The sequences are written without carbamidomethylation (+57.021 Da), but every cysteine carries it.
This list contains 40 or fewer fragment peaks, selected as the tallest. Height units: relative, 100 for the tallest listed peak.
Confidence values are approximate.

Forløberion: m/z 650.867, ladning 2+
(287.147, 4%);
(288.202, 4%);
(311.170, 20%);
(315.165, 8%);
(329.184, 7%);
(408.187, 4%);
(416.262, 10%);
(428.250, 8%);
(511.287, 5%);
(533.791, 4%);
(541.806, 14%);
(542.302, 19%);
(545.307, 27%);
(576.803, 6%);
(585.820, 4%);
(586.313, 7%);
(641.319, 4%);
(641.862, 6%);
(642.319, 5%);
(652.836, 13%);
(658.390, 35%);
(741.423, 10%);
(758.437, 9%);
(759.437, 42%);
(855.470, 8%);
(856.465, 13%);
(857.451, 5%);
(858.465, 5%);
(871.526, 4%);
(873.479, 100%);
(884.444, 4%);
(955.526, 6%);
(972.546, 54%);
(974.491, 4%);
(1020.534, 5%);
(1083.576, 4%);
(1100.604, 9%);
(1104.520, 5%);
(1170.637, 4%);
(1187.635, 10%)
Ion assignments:
288.202: y_2 +LR
416.262: y_3 +Q
545.307: y_4 +E
658.390: y_5 +L
759.437: y_6 +T
873.479: y_7 +N
972.546: y_8 +V
1100.604: y_9 +Q
1187.635: y_10 +S
329.184: b_3 +LSQ
428.250: b_4 +V
542.302: b_5 +N
741.423: y_6-H2O
855.470: y_7-H2O
856.465: y_7-NH3
955.526: y_8-NH3
1083.576: y_9-NH3
541.806: y_9-H2O²⁺
585.820: y_10-NH3²⁺
311.170: b_3-H2O
641.862: parent-H2O²⁺
315.165: internal-SQV
Match: LSQVNTLEQLR (99%)
Modifications: none
Calculated mass: 1299.7147 Da
Explained intensity: 82%
Cleavages seen: 9 of 10
Order taken from the database: L10-R11

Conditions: The sample derives from Adineta vaga. Recorded for this sample: material: whole animal soluble protein extract. Cleavage enzyme: trypsin. Instrument for these spectra: timsTOF Pro.